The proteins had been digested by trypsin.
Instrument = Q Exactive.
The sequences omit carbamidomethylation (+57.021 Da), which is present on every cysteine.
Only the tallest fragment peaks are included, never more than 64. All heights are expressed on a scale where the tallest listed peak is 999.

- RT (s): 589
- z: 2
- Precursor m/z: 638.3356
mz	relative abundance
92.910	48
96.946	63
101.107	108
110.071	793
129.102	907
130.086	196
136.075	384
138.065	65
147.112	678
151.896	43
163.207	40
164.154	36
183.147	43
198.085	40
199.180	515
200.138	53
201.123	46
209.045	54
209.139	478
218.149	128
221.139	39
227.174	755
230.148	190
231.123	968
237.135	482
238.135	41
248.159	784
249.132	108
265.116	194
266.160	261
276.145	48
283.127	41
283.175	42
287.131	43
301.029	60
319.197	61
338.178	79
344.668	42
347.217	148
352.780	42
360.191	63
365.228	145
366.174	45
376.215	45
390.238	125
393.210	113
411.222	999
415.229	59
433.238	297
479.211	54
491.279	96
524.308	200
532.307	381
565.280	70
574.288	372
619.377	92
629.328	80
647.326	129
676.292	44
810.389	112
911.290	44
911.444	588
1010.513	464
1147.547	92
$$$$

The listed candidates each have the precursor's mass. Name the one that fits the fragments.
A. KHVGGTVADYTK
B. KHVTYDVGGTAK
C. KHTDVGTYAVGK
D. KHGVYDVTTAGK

B fits best. Ion matches (b and y): 10 for A, 14 for B, 5 for C and 6 for D.

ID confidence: 99%
Peak assignments: 101.107: a1; 110.071: H immonium; 129.102: y1-H2O; 130.086: y1-NH3; 136.075: Y immonium; 147.112: y1; 200.138: y2-H2O; 201.123: y2-NH3; 209.139: int(HV-CO); 218.149: y2; 237.135: int(HV); 249.132: b2-NH3; 265.116: int(TY); 266.160: b2; 287.131: int(GGTA); 319.197: y3; 338.178: int(HVT); 347.217: b3-H2O; 365.228: b3; 376.215: y4; 415.229: y5-H2O; 433.238: y5; 479.211: int(VTYD); 532.307: y6; 565.280: b11++; 574.288: y11++; 629.328: parent-H2O++; 647.326: y7; 810.389: y8; 911.444: y9; 1010.513: y10